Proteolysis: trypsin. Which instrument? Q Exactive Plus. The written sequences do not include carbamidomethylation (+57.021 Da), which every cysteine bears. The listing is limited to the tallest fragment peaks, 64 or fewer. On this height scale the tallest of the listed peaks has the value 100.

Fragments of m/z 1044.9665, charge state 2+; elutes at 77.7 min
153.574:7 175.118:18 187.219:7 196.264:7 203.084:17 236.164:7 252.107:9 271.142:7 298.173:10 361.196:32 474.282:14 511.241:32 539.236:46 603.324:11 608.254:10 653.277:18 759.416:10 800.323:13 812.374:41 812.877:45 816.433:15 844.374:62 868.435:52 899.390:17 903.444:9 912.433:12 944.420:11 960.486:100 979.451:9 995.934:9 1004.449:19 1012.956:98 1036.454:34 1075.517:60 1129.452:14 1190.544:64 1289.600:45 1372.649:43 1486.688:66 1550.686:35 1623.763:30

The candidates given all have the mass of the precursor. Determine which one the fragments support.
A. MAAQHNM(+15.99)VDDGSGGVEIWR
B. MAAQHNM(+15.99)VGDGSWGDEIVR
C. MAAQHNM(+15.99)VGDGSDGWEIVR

A; MAAQHNM(+15.99)VDDGSGGVEIWR. Match counts for b and y ions: 19 for A, 12 for B and 13 for C.

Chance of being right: 99%
Ions assigned:
175.118  y1
203.084  b2
252.107  int(HN)
271.142  int(AAQ)
361.196  y2
474.282  y3
511.241  a5
539.236  b5
603.324  y4
653.277  b6
759.416  y6
800.323  b7
812.374  y15-CH4SO²⁺
812.877  y15-CH4SO²⁺ iso1
816.433  y7
844.374  y15²⁺
899.390  b8
960.486  y9
979.451  y18²⁺
1012.956  prec-CH4SO²⁺
1036.454  prec-NH3²⁺
1075.517  y10
1129.452  b10
1190.544  y11
1289.600  y12
1372.649  y13-CH4SO
1486.688  y14-CH4SO
1550.686  y14